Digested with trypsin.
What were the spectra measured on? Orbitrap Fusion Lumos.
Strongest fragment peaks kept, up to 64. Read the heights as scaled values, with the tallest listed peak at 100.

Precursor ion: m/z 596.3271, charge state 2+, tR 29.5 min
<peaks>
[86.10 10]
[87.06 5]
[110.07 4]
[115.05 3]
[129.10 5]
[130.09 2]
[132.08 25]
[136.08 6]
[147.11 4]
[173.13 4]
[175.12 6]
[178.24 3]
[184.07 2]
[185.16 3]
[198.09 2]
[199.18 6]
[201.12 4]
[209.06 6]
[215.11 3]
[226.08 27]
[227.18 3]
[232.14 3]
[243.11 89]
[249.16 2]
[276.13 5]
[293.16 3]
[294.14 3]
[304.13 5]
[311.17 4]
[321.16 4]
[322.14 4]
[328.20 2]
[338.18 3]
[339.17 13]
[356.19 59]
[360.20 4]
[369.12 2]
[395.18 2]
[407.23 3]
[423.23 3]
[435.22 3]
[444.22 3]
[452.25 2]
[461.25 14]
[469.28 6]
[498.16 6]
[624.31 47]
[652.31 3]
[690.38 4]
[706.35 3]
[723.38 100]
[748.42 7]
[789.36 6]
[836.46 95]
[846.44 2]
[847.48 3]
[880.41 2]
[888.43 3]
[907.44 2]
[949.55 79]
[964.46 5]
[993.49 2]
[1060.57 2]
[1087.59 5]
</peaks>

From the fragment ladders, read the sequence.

The 2+ precursor at m/z 596.3271 corresponds to a neutral mass of 1190.640 Da.

y series, C-terminal residue first, counted from water plus a proton (19.018):
y1 175.12: +156.10 = R
y2 232.14: +57.02 = G
y3 360.20: +128.06 = Q
y4 461.25: +101.05 = T
y5 624.31: +163.06 = Y
y6 723.38: +99.07 = V
y7 836.46: +113.08 = L/I
y8 949.55: +113.09 = L/I
Remainder from the last y ion to MH+: 242.10 = a gap that could be N + Q

In the b series, reading runs from the N-terminus and begins at a proton (1.007):
b2 243.11: +242.10 = a gap that could be N + Q
b3 356.19: +113.08 = L/I
b4 469.28: +113.09 = L/I

Together the steps give [242.10]LLVYTQGR, with each open stretch written as its mass. L stands for leucine or isoleucine, which have the same mass.

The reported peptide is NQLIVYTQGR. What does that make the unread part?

242.10 Da is NQ, whose residues add up to 242.102.
Whole peptide: calculated 1190.641 Da, measured 1190.640.

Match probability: 99%
What each peak is: 86.10 imm. L/I, 87.06 a1, 136.08 imm. Y, 175.12 y1, 199.18 LI-CO internal, 215.11 a2, 226.08 b2-NH3, 227.18 LI internal, 232.14 y2, 243.11 b2, 328.20 a3, 338.18 b3-H2O, 339.17 b3-NH3, 356.19 b3, 360.20 y3, 444.22 y4-NH3, 452.25 b4-NH3, 461.25 y4, 469.28 b4, 624.31 y5, 706.35 y6-NH3, 723.38 y6, 836.46 y7, 949.55 y8, 1060.57 y9-NH3